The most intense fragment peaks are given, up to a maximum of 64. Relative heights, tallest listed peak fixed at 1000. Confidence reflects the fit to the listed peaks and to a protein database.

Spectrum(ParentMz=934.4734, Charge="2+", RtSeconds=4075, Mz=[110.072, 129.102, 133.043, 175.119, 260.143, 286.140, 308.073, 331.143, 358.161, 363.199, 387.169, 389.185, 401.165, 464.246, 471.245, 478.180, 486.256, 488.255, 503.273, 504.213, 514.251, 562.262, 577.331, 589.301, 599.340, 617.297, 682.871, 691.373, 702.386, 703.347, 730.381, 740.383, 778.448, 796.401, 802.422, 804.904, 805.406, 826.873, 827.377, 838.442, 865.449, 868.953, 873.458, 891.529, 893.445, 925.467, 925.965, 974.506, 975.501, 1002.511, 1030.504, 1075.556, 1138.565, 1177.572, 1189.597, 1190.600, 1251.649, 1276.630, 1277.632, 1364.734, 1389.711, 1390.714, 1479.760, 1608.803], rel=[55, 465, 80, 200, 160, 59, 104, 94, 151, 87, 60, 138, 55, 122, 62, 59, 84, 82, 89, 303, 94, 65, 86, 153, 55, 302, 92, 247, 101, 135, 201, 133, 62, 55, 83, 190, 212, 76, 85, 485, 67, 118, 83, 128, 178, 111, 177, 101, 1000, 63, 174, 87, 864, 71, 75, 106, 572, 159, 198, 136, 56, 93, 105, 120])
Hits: {"MKEDILYHFNLTTSR": 0.99}
Molecular formula: C83H130N22O25S
Intensity explained: 72%
Bonds covered: 13 of 14
Protein: Uridine phosphorylase 1 (UPP1, Q16831)
Residues: 29-43
Explained peaks:
H immonium: 110.072
y1: 175.119
b2: 260.143
EDI internal: 358.161
y3: 363.199
b3: 389.185
y4: 464.246
EDIL internal: 471.245
KEDI internal: 486.256
y8²⁺: 488.255
b4: 504.213
y5: 577.331
a5: 589.301
b5: 617.297
y11²⁺: 682.871
y6: 691.373
a6: 702.386
b6: 730.381
y12²⁺: 740.383
y13²⁺: 804.904
y13²⁺ isotope: 805.406
y7: 838.442
a7: 865.449
y14²⁺: 868.953
b7: 893.445
precursor-H2O²⁺: 925.467
precursor-NH3²⁺: 925.965
y8: 975.501
a8: 1002.511
b8: 1030.504
y9: 1138.565
b9: 1177.572
y10: 1251.649
y11: 1364.734
y12: 1479.760
y13: 1608.803

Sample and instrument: The biological source of the sample is Homo sapiens. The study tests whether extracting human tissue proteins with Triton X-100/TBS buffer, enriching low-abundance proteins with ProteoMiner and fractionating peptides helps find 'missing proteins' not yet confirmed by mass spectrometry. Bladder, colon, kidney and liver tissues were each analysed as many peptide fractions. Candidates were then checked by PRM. Conditions of this sample: material: bladder tissue; method: LC-MS/MS, Q Exactive HF. The protease used was trypsin. Fragmentation = HCD.